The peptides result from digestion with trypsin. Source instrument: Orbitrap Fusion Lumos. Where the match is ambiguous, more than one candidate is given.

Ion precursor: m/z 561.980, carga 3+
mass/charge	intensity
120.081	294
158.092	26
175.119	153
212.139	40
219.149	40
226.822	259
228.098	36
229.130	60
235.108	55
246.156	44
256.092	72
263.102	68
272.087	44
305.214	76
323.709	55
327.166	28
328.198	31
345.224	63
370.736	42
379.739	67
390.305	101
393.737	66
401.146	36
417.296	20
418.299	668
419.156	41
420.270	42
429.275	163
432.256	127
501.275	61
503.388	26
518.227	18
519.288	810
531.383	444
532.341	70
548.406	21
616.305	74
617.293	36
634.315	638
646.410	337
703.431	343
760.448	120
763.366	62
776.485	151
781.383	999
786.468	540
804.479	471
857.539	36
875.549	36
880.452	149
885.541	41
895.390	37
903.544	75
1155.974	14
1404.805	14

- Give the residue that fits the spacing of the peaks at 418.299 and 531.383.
  A difference of 113.084 is observed; it matches leucine or isoleucine (L/I), residue mass 113.084.

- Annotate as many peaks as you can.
  175.12 [y1], 246.16 [y2], 345.22 [y3], 432.26 [y4], 519.29 [y5], 634.32 [y6], 781.38 [y7], 880.45 [y8], 418.30 [b1], 531.38 [b2], 646.41 [b3], 703.43 [b4], 804.48 [b5], 903.54 [b6], 158.09 [y1-NH3], 229.13 [y2-NH3], 328.20 [y3-NH3], 501.28 [y5-H2O], 616.31 [y6-H2O], 617.29 [y6-NH3], 763.37 [y7-H2O], 786.47 [b5-H2O], 885.54 [b6-H2O], 390.31 [a1], 503.39 [a2], 776.49 [a5], 875.55 [a6], 235.11 [internal FD-CO], 263.10 [internal FD], 120.08 [imm. F], 305.21 [tag ion]

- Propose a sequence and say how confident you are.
  (+304.21)-LIDGTVFDSSVAR (0.99)

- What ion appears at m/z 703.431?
  Assignment for m/z 703.431: b4, i.e. the first 4 residues (LIDG), charge 1+.

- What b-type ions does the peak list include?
  b1, b2, b3, b4, b5 and b6.

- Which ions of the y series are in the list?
  y1, y2, y3, y4, y5, y6, y7 and y8.

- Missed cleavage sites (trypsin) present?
  None.